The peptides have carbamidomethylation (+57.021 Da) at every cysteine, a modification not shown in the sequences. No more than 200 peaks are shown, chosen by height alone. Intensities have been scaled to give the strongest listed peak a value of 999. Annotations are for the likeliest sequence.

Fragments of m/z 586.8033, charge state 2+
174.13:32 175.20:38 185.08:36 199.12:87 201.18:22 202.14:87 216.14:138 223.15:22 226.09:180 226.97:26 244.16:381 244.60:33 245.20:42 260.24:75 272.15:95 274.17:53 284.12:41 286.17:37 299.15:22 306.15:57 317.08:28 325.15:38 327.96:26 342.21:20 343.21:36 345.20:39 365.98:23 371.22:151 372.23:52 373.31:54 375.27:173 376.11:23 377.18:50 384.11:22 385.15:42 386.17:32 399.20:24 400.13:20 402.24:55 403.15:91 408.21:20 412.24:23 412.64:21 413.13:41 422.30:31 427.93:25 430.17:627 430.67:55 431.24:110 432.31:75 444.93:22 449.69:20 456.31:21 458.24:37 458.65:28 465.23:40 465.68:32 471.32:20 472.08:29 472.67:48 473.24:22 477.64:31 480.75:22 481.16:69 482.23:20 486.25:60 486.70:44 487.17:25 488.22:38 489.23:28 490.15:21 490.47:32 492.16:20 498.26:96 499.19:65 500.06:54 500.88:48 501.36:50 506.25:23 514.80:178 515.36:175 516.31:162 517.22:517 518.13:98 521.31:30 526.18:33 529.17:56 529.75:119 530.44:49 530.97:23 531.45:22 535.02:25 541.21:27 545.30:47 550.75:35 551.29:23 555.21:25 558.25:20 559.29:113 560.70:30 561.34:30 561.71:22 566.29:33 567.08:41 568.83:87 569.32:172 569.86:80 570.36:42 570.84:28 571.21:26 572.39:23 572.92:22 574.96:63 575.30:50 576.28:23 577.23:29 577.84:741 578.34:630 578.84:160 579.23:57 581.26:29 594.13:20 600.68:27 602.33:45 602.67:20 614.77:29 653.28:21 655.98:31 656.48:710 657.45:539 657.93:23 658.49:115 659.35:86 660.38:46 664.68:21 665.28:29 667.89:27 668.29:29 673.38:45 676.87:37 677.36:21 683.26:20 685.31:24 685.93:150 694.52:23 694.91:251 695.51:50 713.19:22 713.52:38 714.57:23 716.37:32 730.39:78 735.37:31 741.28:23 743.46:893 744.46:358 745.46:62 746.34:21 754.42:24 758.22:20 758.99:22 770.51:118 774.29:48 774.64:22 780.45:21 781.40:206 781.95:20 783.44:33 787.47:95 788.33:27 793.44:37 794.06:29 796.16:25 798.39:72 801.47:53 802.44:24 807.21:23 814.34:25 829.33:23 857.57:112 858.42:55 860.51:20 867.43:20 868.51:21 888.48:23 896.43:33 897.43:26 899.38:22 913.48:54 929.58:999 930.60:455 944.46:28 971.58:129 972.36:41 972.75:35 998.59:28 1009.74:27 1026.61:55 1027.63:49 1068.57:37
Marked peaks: 175.20 -> y1 +R | 274.17 -> y2 +V | 375.27 -> y3 +T | 559.29 -> y5 +AL | 656.48 -> y6 +P | 743.46 -> y7 +S | 929.58 -> y8 +W | 529.75 -> y9(2+) +E | 244.16 -> b2 +NE | 430.17 -> b3 +W | 517.22 -> b4 +S | 685.31 -> b6 +PA | 798.39 -> b7 +L | 998.59 -> b9 +TV | 471.32 -> y4-17 | 226.09 -> b2-18 | 412.24 -> b3-18 | 413.13 -> b3-17 | 668.29 -> b6-17 | 781.40 -> b7-17 | 216.14 -> a2 | 402.24 -> a3 | 577.84 -> parent-18(2+) | 376.11 -> y3+i | 518.13 -> b4+i | 744.46 -> y7+i | 930.60 -> y8+i
Suggested sequence: NEWSPALTVR
Estimated confidence: almost certain, 99%
Lower-ranked matches: none found
PTMs: none | Elemental formula: C52H81N15O16 | Calculated mass: 1171.5986 Da | Intensity explained: 44% | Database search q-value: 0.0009 | Source protein: E2 ubiquitin-conjugating enzyme (AB1Y20_022471, A0AB34JGE5) | Location: 95-104 | Species: Prymnesium parvum | Neutral mass: 1171.592 Da

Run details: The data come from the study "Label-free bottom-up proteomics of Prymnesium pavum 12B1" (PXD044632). The sample derives from Prymnesium parvum. Lyophilized cells lysed in urea/SDS buffer, sonicated, reduced (DTT), alkylated (IAA), trypsin digested; nanoLC C18 (150 mm) 183-min gradient, Orbitrap Fusion positive mode, data-dependent HCD with ion-trap MS2. The sample: strain: 12B1; material: lyophilized cell pellet; extract: tryptic peptides (urea/SDS lysate). Peptides were generated by digestion with trypsin. The peptide ions were fragmented by CID; the mass spectrometer was Orbitrap Fusion. The fragment scans are low resolution (about ±0.5 m/z).